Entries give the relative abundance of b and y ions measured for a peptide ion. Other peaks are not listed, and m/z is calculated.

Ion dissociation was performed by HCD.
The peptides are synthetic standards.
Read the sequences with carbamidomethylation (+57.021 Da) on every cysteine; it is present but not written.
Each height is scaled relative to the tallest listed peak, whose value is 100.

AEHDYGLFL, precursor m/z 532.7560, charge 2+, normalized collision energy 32
132.102 53 y1
201.087 1 b2
279.170 61 y2
338.146 11 b3
453.173 20 b4
616.236 13 b5
673.258 71 b6
786.342 100 b7
933.410 21 b8

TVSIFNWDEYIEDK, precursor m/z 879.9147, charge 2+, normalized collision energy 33
147.113 14 y1
201.123 100 b2
262.140 22 y2
288.155 56 b3
391.182 26 y3
401.239 4 b4
504.266 30 y4
548.308 2 b5
667.330 27 y5
796.372 24 y6
848.430 3 b7
911.399 32 y7
1097.479 32 y8
1211.521 33 y9
1358.590 43 y10
1471.674 6 y11
1558.706 18 y12

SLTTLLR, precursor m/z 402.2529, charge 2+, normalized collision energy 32
175.119 17 y1
201.123 17 b2
288.203 8 y2
302.171 2 b3
401.287 16 y3
502.335 28 y4
603.382 100 y5

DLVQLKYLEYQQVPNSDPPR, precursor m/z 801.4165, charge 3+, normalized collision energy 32
175.119 6 y1
229.118 19 b2
328.187 9 b3
369.224 100 y3
391.693 17 y7^2
456.245 8 b4
551.811 3 b9^2
569.329 8 b5
571.283 5 y5
633.342 3 b10^2
685.326 14 y6
761.401 6 b12^2
782.379 88 y7
810.935 2 b13^2
860.488 6 b7
881.448 11 y8
973.572 8 b8
1009.506 9 y9
1102.614 16 b9
1137.565 2 y10
1265.678 6 b10
1300.628 2 y11
1393.736 5 b11
1521.795 3 b12

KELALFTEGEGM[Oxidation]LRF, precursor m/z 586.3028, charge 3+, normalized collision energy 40
166.086 29 y1
258.145 26 b2
320.168 5 y5^2
322.187 29 y2
371.229 31 b3
435.271 37 y3
442.266 37 b4
555.350 100 b5
582.307 9 y4
639.328 65 y5
702.419 35 b6
768.371 14 y6
803.466 8 b7
825.392 59 y7
954.435 17 y8
1055.483 5 y9

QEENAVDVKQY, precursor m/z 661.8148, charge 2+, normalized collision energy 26
182.081 22 y1
258.108 40 b2
310.140 60 y2
387.151 18 b3
438.235 100 y3
468.743 1 y8^2
501.194 7 b4
507.249 4 b9^2
533.264 1 y9^2
537.303 54 y4
571.278 16 b10^2
572.231 16 b5
652.330 100 y5
671.299 12 b6
751.398 49 y6
786.326 18 b7
822.436 22 y7
885.395 15 b8
936.479 22 y8
1013.490 9 b9
1065.521 27 y9
1141.548 1 b10
1194.564 4 y10

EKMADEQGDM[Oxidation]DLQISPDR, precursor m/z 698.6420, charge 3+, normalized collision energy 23
175.119 5 y1
237.619 1 y4^2
258.145 3 b2
294.161 5 y5^2
358.190 6 y6^2
387.199 33 y3
414.732 6 y7^2
460.222 5 b4
474.231 100 y4
502.703 3 b9^2
545.763 3 y9^2
575.249 6 b5
576.221 1 b10^2
587.315 95 y5
631.788 4 y11^2
633.734 23 b11^2
690.276 27 b12^2
695.817 6 y12^2
704.292 5 b6
715.373 78 y6
754.306 50 b13^2
760.338 3 y13^2
810.848 24 b14^2
817.852 3 y14^2
828.457 9 y7
832.351 9 b7
854.364 10 b15^2
889.372 1 b8
943.484 9 y8
1004.399 5 b9
1262.568 1 y11
1266.461 9 b11
1379.545 9 b12
1507.604 1 b13

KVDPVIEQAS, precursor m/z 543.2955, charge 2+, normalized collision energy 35
106.050 42 y1
177.087 46 y2
228.171 4 b2
305.146 8 y3
326.705 11 b6^2
343.198 55 b3
391.226 18 b7^2
434.188 3 y4
440.250 7 b4
490.774 7 b9^2
539.319 91 b5
547.272 1 y5
652.403 100 b6
743.393 2 y7
781.445 53 b7
909.504 35 b8
980.541 3 b9

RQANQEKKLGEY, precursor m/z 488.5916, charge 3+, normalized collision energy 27
182.081 62 y1
235.627 12 b4^2
285.167 8 b2
299.656 12 b5^2
356.204 17 b3
369.213 8 y6^2
470.247 42 b4
481.229 4 y4
492.273 17 b8^2
548.815 21 b9^2
577.325 25 b10^2
598.306 29 b5
609.324 21 y5
641.847 100 b11^2
727.348 25 b6
737.419 29 y6
855.443 8 b7
866.462 12 y7

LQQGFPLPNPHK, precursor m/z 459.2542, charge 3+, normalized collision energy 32
147.113 5 y1
242.150 15 b2
284.172 10 y2
296.664 10 y5^2
370.208 3 b3
381.224 51 y3
401.732 8 y7^2
427.230 11 b4
475.266 2 y8^2
495.267 6 y4
574.298 43 b5
592.320 100 y5
671.351 5 b6
705.404 6 y6
784.435 1 b7
802.457 30 y7
949.525 2 y8
1006.547 3 y9

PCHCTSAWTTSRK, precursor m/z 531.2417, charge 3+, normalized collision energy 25
147.113 18 y1
258.091 24 b2
296.674 29 y5^2
328.618 9 b5^2
372.134 18 b6^2
389.714 53 y6^2
390.246 15 y3
407.652 26 b7^2
425.233 12 y7^2
491.294 62 y4
500.692 47 b8^2
519.272 9 y9^2
551.216 9 b9^2
555.180 9 b4
592.341 100 y5
599.288 32 y10^2
667.817 94 y11^2
723.306 18 b12^2
743.260 9 b6
747.832 38 y12^2
778.421 41 y6
814.297 65 b7
849.458 12 y7
1000.376 12 b8

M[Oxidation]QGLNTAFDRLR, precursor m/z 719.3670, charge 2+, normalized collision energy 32
175.119 61 y1
276.101 39 b2
288.203 27 y2
333.123 26 b3
389.222 10 y6^2
439.746 9 y7^2
444.304 100 y3
446.207 11 b4
553.309 13 y9^2
581.820 31 y10^2
645.849 22 y11^2
777.437 9 y6
878.484 11 y7
992.527 8 y8
994.430 10 b9
1150.531 13 b10
1162.633 16 y10
1263.615 10 b11

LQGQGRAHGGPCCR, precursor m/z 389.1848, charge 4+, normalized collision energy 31
168.078 7 y2^2
175.119 20 y1
242.150 9 b2
283.488 2 b8^3
296.620 67 y4^2
325.131 13 y5^2
335.150 20 y2
353.642 7 y6^2
419.189 7 y11^3
422.171 7 y7^2
438.196 44 y12^3
457.690 7 y8^2
480.883 4 y13^3
481.749 7 b10^2
495.180 47 y3
535.740 4 y9^2
564.251 82 y10^2
592.233 60 y4
628.280 22 y11^2
649.254 44 y5
656.791 44 y12^2
706.276 100 y6
843.335 2 y7
914.372 2 y8

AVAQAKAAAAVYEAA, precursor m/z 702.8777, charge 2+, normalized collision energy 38
161.092 38 y2
171.113 45 b2
242.150 23 b3
370.208 19 b4
391.730 21 b9^2
427.248 21 b10^2
441.246 33 b5
569.341 15 b6
640.378 31 b7
711.415 35 b8
782.452 55 b9
853.489 100 b10
952.557 70 b11